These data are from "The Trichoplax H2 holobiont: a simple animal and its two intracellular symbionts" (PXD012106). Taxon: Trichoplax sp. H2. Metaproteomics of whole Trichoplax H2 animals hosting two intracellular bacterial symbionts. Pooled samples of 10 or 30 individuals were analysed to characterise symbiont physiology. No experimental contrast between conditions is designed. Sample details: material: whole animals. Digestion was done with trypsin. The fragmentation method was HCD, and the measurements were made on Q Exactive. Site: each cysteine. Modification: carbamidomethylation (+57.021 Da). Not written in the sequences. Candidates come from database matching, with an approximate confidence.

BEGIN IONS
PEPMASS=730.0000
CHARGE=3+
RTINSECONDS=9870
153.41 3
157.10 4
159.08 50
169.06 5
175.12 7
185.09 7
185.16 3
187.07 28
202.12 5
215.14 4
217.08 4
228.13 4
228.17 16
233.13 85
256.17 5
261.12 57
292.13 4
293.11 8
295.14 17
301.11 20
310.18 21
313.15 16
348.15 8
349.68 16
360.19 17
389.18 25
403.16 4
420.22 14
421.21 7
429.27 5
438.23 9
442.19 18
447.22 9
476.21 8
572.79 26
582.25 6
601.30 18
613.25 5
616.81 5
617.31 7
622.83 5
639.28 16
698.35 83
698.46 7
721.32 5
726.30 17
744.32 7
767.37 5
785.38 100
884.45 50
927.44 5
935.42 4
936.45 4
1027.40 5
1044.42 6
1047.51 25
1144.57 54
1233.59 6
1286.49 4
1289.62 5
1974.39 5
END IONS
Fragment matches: {"310.18": "y2 +YK", "438.23": "y3 +Q", "601.30": "y4 +Y", "698.35": "y5 +P", "349.68": "y5^2+", "785.38": "y6 +S", "884.45": "y7 +V", "1047.51": "y8 +Y", "1144.57": "y9 +P", "572.79": "y9^2+", "187.07": "b2 +DA", "301.11": "b3 +N", "613.25": "b6 +PSQ", "1044.42": "b11", "420.22": "y3-H2O", "421.21": "y3-NH3", "767.37": "y6-H2O", "169.06": "b2-H2O", "1027.40": "b11-NH3", "159.08": "a2", "157.10": "int(PS-CO)", "185.09": "int(PS)", "233.13": "int(PY-CO)", "261.12": "int(PY)", "292.13": "int(YQ)", "295.14": "int(PSQ-H2O)", "313.15": "int(PSQ)", "348.15": "int(SPY)", "360.19": "int(PYV)", "389.18": "int(PYQ)", "442.19": "int(PSQE)", "447.22": "int(SPYV)", "476.21": "int(SPYQ)"}
Top candidate: DANPSQEGTGSPYVSPYQYK [99%]
Molecular formula: C96H138N24O35 | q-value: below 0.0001 | Protein: Aminopeptidase (TRIADDRAFT_63982, B3S0G5) | Position in protein: 586-605 | Neutral mass: 2186.978 Da